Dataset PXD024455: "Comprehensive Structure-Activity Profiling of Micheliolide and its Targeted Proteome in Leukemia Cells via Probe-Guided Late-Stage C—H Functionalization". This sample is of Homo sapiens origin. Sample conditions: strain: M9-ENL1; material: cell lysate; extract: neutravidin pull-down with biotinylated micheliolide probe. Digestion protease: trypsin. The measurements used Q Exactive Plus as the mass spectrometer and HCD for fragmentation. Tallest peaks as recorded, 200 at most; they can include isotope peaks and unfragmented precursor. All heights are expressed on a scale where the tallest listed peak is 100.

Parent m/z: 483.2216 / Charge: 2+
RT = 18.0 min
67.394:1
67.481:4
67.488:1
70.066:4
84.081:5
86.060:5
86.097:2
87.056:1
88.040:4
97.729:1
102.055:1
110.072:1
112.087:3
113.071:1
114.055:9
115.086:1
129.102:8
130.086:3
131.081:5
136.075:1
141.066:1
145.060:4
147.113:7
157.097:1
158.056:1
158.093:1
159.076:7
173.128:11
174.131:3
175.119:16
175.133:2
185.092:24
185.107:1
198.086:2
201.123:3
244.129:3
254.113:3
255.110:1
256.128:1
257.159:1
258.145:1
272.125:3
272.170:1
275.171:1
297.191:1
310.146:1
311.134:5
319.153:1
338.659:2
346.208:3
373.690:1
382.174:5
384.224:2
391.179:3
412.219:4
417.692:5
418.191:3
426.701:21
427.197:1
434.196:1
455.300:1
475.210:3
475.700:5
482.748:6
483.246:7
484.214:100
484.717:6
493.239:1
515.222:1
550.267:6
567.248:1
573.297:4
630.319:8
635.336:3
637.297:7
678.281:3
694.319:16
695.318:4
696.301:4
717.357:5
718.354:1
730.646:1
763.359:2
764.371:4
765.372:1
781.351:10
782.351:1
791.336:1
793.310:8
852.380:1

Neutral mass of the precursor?
Computed: 964.429 Da. Method: (m/z − 1.00728) × 2.

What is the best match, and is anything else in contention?
[+42.0106]-AASGSGM[+15.9949]AQK [99%]

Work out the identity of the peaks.
- imm. K-NH3, 84.081
- a1, 86.060
- b1, 114.055
- y1-H2O, 129.102
- y1-NH3, 130.086
- int. AS-CO, 131.081
- int. AS-H2O, 141.066
- int. SG, 145.060
- y1, 147.113
- a2, 157.097
- int. AS, 159.076
- b2, 185.092
- a3, 244.129
- b3-H2O, 254.113
- y2-H2O, 257.159
- y2-NH3, 258.145
- b3, 272.125
- y2, 275.171
- y6-H2O²⁺, 310.146
- b4-H2O, 311.134
- y6²⁺, 319.153
- y7-H2O²⁺, 338.659
- y3, 346.208
- y8-H2O²⁺, 382.174
- y8²⁺, 391.179
- y9-H2O²⁺, 417.692
- y9-H2O²⁺ M+1, 418.191
- y9²⁺, 426.701
- y4, 493.239
- y5, 550.267
- y6-CH4SO, 573.297
- y7-CH4SO, 630.319
- y6, 637.297
- y7, 694.319
- y7 M+1, 695.318
- y8-CH4SO, 717.357
- y8-CH4SO M+1, 718.354
- y8, 781.351
- y8 M+1, 782.351
- y9, 852.380

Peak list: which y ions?
y1, y2, y3, y4, y5, y6, y7, y8 and y9.

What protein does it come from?
COP9 signalosome complex subunit 5 (COPS5, Q92905), residues 2 to 11.

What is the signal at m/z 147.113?
The peak at m/z 147.113 is assigned to y1, which represents the last residue (K), charge 1+.

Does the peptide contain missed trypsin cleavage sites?
Zero.